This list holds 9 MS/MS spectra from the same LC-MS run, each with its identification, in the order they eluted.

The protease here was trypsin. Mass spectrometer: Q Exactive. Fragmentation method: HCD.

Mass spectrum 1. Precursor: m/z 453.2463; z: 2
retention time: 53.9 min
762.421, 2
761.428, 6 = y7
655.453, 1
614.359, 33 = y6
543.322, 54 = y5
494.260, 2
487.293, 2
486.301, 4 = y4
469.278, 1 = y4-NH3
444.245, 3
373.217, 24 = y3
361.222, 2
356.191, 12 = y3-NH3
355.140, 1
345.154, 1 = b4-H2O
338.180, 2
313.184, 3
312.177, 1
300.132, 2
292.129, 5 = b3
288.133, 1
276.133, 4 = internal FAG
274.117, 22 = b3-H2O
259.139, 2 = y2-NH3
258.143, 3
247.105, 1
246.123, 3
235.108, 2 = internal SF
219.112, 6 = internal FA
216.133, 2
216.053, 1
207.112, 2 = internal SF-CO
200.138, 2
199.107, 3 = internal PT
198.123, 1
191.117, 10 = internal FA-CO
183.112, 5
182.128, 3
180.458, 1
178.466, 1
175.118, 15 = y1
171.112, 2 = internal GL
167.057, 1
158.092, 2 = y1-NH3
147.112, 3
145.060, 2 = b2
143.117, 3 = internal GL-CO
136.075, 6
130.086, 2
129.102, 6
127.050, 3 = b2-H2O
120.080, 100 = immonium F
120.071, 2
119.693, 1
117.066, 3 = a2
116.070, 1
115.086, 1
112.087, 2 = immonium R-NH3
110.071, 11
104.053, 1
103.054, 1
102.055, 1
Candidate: GSFAGLPTR
Match probability: 0.99

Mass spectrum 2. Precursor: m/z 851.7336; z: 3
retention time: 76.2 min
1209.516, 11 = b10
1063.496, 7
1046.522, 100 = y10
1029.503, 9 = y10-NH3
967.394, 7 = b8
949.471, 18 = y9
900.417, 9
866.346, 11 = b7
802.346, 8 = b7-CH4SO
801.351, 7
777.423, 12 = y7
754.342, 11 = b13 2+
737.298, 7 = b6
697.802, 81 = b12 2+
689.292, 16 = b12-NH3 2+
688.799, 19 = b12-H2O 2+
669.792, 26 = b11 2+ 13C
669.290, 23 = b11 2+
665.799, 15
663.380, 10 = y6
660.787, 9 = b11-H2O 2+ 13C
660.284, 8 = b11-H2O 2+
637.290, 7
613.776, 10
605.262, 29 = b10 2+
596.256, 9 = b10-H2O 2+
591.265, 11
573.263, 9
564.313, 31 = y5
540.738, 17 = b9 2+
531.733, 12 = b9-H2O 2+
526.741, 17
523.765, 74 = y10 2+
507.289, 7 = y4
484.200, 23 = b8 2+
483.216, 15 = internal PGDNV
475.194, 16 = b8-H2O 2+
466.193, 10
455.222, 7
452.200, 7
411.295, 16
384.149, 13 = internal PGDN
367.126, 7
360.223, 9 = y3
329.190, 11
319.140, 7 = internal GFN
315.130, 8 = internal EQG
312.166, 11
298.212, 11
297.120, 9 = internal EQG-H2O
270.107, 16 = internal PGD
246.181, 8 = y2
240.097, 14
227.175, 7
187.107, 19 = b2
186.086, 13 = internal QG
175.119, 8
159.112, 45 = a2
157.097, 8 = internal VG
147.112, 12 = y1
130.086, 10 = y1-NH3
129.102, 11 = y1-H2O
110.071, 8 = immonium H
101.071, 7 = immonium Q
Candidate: SVEM(+15.99)HHETLEQGLPGDNVGFNVK
Match probability: 0.99

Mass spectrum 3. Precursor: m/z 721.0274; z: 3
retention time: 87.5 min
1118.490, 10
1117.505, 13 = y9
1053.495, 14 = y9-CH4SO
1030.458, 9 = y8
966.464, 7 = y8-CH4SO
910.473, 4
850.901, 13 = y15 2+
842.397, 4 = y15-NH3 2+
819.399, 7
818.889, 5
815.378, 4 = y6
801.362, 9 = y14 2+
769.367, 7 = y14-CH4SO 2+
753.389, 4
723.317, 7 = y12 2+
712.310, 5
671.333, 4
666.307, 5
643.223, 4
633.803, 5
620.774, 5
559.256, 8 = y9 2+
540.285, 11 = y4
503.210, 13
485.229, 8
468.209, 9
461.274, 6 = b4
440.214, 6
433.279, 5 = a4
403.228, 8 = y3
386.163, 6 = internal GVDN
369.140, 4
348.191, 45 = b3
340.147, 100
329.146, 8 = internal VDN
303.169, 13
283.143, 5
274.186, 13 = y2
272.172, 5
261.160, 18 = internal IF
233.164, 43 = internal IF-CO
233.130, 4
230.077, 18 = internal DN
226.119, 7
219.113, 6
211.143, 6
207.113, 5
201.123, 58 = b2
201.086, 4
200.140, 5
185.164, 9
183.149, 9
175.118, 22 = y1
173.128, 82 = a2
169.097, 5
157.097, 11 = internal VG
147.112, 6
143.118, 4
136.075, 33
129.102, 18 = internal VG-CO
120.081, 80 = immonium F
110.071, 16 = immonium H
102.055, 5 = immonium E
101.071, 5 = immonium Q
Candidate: SIFIVGVDNVSSQQM(+15.99)HEVR
Match probability: 0.99

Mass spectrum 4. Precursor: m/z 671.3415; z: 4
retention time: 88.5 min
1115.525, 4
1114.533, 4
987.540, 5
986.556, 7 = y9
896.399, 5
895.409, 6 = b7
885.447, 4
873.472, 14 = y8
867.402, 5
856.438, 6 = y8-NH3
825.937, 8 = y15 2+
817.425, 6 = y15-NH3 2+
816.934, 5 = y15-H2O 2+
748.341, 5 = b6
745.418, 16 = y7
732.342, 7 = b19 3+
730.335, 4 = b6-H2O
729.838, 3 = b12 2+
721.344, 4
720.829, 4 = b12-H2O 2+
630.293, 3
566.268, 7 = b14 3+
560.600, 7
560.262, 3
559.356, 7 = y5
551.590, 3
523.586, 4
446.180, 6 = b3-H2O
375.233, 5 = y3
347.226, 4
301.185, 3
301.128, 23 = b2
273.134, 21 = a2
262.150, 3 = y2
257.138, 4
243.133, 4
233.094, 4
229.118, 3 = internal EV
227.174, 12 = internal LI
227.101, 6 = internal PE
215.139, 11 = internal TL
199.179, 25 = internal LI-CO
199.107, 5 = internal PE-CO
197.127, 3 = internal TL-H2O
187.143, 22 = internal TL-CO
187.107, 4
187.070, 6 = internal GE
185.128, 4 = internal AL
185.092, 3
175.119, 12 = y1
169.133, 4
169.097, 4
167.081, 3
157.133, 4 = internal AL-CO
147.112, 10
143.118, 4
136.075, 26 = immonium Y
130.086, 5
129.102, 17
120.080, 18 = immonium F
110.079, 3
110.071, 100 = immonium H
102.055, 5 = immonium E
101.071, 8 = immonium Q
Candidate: HYYGVQFHPEVTHTLQGEALISR
Match probability: 0.99

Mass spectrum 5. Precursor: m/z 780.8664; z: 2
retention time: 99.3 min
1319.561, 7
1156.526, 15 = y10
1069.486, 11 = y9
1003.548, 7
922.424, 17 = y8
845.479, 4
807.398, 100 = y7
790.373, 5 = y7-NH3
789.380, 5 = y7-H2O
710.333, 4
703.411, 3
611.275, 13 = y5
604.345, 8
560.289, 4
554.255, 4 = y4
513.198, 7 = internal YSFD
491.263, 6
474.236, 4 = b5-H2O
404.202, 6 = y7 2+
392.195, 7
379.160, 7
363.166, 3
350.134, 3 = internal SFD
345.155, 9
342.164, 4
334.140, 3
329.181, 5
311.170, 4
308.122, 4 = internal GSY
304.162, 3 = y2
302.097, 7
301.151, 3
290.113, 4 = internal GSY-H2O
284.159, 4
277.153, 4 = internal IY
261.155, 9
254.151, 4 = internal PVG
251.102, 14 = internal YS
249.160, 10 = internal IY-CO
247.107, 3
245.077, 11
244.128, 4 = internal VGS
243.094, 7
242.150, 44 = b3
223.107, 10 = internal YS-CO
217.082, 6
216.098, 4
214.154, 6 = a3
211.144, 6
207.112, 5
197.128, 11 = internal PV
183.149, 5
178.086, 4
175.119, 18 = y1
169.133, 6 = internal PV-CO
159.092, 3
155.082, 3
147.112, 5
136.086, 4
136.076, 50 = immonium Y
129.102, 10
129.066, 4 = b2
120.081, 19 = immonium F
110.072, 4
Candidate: GAIYSFDPVGSYER
Match probability: 0.99

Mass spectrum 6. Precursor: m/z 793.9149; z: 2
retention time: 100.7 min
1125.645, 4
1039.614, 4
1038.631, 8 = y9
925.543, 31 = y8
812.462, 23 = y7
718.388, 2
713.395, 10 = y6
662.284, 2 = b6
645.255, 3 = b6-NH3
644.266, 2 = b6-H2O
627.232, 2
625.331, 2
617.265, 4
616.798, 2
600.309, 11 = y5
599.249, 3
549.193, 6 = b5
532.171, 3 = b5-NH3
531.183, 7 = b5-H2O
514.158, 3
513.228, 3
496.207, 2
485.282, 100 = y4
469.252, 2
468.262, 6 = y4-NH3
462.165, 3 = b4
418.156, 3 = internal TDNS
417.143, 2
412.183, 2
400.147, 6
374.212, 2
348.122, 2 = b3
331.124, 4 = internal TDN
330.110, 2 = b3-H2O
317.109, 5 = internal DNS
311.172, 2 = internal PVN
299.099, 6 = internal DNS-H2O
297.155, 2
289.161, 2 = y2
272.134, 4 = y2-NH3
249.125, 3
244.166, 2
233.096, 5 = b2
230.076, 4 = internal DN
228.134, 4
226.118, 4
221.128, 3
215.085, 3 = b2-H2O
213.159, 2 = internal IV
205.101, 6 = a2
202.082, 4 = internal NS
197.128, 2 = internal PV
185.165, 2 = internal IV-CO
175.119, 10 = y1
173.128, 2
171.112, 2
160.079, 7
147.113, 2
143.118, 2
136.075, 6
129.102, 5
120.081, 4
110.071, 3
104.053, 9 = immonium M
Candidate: MTDNSIIVLDPVNR
Match probability: 0.99

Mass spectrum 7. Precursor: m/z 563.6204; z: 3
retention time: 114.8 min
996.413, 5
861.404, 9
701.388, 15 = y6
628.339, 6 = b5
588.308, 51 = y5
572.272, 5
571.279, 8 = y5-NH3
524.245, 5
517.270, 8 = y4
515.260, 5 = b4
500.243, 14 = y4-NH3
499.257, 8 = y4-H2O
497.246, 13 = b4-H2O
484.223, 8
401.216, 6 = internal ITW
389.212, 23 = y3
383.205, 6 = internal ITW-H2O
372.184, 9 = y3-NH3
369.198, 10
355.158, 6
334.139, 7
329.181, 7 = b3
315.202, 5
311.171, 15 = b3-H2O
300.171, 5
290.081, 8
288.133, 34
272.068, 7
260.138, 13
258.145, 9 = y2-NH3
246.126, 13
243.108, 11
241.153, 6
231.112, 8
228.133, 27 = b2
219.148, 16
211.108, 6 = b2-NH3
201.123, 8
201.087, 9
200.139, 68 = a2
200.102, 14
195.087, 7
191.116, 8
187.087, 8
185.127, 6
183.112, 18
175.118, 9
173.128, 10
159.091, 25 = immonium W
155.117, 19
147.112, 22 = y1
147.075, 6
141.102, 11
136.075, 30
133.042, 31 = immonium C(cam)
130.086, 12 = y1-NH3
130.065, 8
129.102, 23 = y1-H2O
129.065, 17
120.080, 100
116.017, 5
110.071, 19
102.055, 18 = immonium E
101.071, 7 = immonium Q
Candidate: NITWLAEC(+57.02)IAQNQK
Match probability: 0.99

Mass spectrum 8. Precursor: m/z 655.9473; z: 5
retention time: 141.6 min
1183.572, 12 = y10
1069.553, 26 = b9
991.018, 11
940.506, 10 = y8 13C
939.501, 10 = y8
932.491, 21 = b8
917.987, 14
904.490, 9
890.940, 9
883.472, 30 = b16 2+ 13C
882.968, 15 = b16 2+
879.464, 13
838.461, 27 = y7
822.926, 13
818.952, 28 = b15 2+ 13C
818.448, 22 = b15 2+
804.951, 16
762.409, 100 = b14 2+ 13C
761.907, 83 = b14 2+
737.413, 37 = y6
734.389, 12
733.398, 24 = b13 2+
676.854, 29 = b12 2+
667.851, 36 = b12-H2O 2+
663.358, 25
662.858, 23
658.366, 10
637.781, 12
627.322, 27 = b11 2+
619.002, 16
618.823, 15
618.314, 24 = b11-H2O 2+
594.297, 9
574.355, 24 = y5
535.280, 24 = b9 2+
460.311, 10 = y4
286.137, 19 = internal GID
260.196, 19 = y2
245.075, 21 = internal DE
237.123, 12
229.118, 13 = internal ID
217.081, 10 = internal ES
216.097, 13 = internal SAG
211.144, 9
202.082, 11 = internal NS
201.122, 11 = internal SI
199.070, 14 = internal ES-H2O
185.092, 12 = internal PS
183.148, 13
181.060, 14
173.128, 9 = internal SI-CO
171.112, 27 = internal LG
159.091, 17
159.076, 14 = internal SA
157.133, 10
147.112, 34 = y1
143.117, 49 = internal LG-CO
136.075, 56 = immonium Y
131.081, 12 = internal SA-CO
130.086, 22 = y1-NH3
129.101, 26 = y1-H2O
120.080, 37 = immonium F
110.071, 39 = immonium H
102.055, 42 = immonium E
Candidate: FRAPEALFHPSVLGLESAGIDETTYNSILK
Match probability: 0.99

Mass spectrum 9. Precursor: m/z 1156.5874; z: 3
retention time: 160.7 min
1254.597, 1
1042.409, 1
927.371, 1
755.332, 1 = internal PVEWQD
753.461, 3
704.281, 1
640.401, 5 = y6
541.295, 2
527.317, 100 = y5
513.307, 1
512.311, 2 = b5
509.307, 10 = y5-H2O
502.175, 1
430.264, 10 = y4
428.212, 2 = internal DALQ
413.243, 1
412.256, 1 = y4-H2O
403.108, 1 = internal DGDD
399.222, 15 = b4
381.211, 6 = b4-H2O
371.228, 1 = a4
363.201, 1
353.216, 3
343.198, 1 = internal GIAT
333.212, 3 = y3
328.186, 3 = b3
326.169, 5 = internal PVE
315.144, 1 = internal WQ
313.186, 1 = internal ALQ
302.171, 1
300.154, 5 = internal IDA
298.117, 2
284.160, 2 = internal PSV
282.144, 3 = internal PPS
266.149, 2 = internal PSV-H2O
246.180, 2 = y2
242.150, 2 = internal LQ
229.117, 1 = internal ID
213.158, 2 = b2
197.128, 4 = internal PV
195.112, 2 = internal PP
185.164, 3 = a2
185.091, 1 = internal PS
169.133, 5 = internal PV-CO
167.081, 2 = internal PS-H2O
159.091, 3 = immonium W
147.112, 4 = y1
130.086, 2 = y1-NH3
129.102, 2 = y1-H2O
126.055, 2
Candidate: VIDALQLSDNYGIATPVEWQDGDDVIIPPSVK
Match probability: 0.90